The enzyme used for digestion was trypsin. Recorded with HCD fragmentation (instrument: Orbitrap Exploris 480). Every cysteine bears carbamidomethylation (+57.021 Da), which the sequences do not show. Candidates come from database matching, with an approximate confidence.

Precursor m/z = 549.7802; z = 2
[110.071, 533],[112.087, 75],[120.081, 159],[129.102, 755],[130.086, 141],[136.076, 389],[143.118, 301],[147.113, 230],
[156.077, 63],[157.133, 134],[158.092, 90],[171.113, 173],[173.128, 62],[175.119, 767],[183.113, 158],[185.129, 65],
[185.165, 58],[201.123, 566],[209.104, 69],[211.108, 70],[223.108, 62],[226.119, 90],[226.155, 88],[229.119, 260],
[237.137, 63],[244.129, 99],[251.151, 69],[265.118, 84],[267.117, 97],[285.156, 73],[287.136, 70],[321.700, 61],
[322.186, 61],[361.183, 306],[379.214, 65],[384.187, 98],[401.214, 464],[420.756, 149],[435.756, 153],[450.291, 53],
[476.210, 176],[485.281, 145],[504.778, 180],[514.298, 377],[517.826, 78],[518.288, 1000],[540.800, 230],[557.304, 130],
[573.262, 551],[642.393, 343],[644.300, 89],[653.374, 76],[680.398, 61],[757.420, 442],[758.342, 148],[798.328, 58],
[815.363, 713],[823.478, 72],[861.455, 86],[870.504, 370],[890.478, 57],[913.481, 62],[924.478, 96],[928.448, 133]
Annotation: 112.087 Imm-R-NH3, 143.118 a2, 158.092 y1-NH3, 171.113 b2, 175.119 y1, 285.156 internal-IGN, 287.136 y5 2+, 361.183 y3, 476.210 y4, 573.262 y5, 644.300 y6, 758.342 y7, 815.363 y8, 928.448 y9
Best hit: GLIGNAPN[+0.9840]GER
Estimated confidence: 99%
Not ruled out: nothing close
PTMs: deamidation on N8 | Chemical formula: C45H75N15O17 | Calculated monoisotopic mass: 1097.5465 Da | Bonds covered: 8 of 10 | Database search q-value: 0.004 | Stretches of unproven order: G1-L2, G9-E10